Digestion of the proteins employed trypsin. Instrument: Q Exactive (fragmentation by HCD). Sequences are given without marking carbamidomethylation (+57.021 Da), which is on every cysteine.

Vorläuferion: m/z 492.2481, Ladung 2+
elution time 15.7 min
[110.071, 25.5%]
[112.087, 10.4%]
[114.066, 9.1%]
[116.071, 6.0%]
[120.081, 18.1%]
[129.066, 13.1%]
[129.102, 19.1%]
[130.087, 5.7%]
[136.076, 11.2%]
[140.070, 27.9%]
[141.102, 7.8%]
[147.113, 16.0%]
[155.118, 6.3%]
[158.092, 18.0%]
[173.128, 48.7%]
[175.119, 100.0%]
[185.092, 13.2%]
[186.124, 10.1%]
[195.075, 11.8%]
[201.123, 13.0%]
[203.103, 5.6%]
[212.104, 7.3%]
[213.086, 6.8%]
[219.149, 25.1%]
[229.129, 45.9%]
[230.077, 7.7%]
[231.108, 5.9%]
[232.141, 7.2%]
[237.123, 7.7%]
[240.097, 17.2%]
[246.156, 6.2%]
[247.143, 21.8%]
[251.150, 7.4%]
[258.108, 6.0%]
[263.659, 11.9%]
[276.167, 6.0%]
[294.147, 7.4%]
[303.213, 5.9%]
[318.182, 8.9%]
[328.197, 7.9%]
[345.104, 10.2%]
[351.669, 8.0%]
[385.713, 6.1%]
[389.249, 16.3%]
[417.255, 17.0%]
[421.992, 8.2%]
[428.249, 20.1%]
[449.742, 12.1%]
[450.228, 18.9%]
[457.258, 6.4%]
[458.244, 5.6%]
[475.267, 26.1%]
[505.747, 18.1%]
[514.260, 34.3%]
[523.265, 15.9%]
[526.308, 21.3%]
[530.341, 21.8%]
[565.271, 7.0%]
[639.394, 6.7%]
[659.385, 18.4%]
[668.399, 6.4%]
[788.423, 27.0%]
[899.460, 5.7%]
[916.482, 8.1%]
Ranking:
* DNDIHLTR [99%]
Theoretical neutral mass: 982.4832 Da
Precursor mass error: -1.6 ppm
Intensity explained: 24%
Backbone bonds with an ion: 6 of 7
Residues the ladder does not order: D1-N2
Annotation:
mz,ion
110.071,imm. H
112.087,imm. R-NH3
158.092,y1-NH3
175.119,y1
230.077,b2
263.659,y4 2+
276.167,y2
345.104,b3
389.249,y3
526.308,y4
639.394,y5